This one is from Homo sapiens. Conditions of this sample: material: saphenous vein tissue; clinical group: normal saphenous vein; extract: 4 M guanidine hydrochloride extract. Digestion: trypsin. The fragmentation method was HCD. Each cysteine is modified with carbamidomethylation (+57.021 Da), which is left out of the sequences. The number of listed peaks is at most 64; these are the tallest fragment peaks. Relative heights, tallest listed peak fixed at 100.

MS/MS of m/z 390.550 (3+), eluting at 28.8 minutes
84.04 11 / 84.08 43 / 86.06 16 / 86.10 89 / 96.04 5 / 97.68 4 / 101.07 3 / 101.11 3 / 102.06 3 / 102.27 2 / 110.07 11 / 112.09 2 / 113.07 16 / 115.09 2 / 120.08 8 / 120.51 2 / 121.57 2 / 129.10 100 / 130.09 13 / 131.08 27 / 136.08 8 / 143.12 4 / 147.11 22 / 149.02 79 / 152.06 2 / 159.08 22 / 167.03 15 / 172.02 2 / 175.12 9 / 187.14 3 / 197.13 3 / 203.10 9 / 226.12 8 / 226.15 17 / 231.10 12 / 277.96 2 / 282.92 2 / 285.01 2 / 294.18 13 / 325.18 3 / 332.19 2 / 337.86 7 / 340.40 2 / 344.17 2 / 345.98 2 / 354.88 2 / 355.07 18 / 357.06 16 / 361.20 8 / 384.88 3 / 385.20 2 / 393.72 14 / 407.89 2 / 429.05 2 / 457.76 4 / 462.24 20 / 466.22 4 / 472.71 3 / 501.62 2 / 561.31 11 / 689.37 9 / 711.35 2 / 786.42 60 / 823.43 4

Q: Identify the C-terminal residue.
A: The residue is arginine (R).

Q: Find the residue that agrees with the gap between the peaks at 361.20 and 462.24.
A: A gap of 101.04 fits threonine (T), residue mass 101.05.

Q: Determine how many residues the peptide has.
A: A total of 10 residues.

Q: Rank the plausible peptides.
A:
  GTPKPQVTWR	good

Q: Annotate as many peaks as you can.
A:
84.04,immonium Q-NH3
84.08,immonium K-NH3
101.07,immonium Q
101.11,immonium K
112.09,immonium R-NH3
131.08,a2+
159.08,b2+
175.12,y1+
325.18,internal PQV
337.86,y8+++
344.17,y2-NH3+
361.20,y2+
384.88,p-NH3+++
385.20,y6-NH3++
393.72,y6++
457.76,y7++
462.24,y3+
561.31,y4+
689.37,y5+
786.42,y6+